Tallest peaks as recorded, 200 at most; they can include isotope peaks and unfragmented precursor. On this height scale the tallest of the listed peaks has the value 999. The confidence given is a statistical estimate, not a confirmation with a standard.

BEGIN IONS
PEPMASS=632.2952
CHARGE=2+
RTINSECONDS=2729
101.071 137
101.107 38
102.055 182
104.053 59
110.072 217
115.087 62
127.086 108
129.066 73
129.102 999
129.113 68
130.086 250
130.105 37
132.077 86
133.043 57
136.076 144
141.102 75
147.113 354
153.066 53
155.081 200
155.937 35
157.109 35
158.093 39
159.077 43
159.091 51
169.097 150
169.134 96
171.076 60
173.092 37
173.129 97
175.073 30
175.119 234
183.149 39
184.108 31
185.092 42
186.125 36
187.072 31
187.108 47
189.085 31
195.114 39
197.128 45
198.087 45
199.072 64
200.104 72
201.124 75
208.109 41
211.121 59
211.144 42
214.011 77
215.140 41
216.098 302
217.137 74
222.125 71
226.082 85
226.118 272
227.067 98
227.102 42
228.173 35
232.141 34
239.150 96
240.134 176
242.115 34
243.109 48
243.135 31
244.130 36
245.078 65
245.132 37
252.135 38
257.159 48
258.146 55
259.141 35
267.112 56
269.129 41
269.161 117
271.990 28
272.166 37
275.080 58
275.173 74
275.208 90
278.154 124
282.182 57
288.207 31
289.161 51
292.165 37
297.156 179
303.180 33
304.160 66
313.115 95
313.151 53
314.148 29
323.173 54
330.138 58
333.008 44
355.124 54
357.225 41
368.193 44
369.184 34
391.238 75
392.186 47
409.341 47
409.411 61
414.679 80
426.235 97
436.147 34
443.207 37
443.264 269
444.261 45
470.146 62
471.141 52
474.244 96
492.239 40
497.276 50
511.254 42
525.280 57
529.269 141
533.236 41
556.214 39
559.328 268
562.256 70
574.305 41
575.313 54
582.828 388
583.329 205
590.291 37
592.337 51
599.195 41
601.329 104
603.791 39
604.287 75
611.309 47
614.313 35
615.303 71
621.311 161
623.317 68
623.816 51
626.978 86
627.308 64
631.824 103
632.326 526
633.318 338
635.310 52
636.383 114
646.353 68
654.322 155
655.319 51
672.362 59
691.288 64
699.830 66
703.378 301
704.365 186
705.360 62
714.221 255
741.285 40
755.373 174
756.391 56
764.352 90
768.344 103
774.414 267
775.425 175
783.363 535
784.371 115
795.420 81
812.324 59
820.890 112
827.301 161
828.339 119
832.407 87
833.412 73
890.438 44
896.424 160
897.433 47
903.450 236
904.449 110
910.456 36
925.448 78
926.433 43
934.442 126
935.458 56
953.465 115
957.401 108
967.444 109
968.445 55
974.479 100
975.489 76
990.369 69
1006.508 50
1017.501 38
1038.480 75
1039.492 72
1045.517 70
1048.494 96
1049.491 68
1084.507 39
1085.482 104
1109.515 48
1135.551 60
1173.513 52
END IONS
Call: GPAAAQM[Oxidation]FGNAGR [0.90]
Modifications: oxidation on M7 | Molecular formula: C52H82N18O17S | Theoretical neutral mass: 1262.5826 Da | Protein: Sterol carrier protein 2 (DPMN_105058, A0A9D4HAW7)
Peak assignments:
226.118,b3
175.119,y1
155.081,b2
297.156,b4
621.311,y6
101.071,immonium Q
269.161,a4
967.444,y9
127.086,a2
768.344,y7
974.479,y10-CH4SO
474.244,y5
832.407,y8-CH4SO
975.489,y10-CH4SO+i
604.287,y6-NH3
1038.480,y10
833.412,y8-CH4SO+i
1039.492,y10+i
1045.517,y11-CH4SO
129.113,immonium R
104.053,immonium M
968.445,y9+i
1109.515,y11
368.193,b5
208.109,b3-H2O
158.093,y1-NH3
603.791,y12(2+)
157.109,y1-H2O
232.141,y2
303.180,y3

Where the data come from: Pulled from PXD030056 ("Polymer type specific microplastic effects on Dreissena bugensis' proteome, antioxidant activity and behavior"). Sample species: Dreissena rostriformis bugensis. Recorded for this sample: material: digestive gland. Enzymatic digestion was performed using trypsin. Source instrument: Q Exactive HF-X.